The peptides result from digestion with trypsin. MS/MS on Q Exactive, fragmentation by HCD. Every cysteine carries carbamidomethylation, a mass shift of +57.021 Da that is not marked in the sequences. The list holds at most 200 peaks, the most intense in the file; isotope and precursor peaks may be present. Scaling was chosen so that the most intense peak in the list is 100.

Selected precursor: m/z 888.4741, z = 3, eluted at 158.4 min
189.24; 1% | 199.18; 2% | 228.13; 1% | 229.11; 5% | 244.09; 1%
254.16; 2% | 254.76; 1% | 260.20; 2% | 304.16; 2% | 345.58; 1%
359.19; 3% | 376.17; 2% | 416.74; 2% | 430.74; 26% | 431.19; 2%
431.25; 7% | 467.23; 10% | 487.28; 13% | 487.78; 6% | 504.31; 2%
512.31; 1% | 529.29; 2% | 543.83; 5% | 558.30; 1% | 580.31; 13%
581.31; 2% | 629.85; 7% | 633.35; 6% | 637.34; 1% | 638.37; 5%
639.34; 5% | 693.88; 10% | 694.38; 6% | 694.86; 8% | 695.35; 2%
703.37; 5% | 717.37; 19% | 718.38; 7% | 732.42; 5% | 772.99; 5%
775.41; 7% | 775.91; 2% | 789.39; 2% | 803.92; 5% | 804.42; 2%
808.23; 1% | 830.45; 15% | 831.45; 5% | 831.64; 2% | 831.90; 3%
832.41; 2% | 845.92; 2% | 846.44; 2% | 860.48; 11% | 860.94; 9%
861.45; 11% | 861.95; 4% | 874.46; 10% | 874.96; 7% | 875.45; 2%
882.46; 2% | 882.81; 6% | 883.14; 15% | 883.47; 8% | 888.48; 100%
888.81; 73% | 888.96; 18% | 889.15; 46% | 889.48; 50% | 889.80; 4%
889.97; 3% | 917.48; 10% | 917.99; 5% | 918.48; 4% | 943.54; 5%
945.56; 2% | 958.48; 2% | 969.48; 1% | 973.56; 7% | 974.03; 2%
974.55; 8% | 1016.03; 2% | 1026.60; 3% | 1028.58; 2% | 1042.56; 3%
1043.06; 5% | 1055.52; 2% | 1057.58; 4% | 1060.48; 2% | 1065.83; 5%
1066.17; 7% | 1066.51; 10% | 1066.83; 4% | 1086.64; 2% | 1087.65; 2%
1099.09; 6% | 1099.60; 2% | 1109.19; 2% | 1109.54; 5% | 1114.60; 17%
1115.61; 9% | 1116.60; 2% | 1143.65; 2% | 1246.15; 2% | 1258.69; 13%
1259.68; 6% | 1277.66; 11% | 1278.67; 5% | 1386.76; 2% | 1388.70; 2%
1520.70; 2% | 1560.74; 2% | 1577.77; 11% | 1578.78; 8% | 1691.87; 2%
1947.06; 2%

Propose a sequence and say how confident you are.
PRHIEVQILGDQYGNILHLYER
How sure: 99%
Alternatives: none in contention

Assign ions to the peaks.
228.13: internal VQ | 244.09: internal DQ | 254.16: b2 | 304.16: y2 | 359.19: y5++ | 430.74: b7++ | 431.25: b7++ isotope | 467.23: y3 | 487.28: b8++ | 487.78: b8++ isotope | 504.31: b4 | 529.29: y8++ | 543.83: b9++ | 580.31: y4 | 581.31: y4 isotope | 629.85: b11++ | 633.35: b5 | 639.34: y10++ | 693.88: b12++ | 694.38: b12++ isotope | 694.86: y11-NH3++ | 703.37: y11++ | 717.37: y5 | 718.38: y5 isotope | 732.42: b6 | 775.41: b13++ | 775.91: b13++ isotope | 789.39: y13++ | 803.92: b14++ | 804.42: b14++ isotope | 830.45: y6 | 831.45: y6 isotope | 860.48: b7 | 860.94: b15++ | 882.46: precursor-H2O+++ | 882.81: precursor-NH3+++ | 883.14: precursor-NH3+++ isotope | 883.47: precursor-NH3+++ 2nd isotope | 888.48: precursor+++ | 888.81: precursor+++ isotope | 889.15: precursor+++ 2nd isotope | 889.48: precursor+++ 3rd isotope | 917.48: b16++ | 917.99: b16++ isotope | 943.54: y7 | 945.56: a8 | 973.56: b8 | 974.03: b17++ | 1016.03: y17++ | 1042.56: b18++ | 1043.06: b18++ isotope | 1057.58: y8 | 1086.64: b9 | 1087.65: b9 isotope | 1099.09: b19++ | 1099.60: b19++ isotope | 1114.60: y9 | 1115.61: y9 isotope | 1116.60: y9 2nd isotope | 1143.65: b10 | 1258.69: b11 | 1259.68: b11 isotope | 1277.66: y10 | 1278.67: y10 isotope | 1386.76: b12 | 1388.70: y11-NH3 | 1560.74: y13-NH3 | 1577.77: y13 | 1578.78: y13 isotope | 1947.06: b17

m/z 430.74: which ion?
The identity of the m/z 430.74 peak is b7++: the first 7 residues (PRHIEVQ), charge 2+.

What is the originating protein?
Pyruvate carboxylase, mitochondrial (Pc, Q05920), residues 242 to 263; number of other genes with the same peptide: 1.

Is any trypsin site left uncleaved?
The count is 1, after R2.

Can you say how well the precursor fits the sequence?
+0.9 ppm, based on a calculated m/z of 888.4733.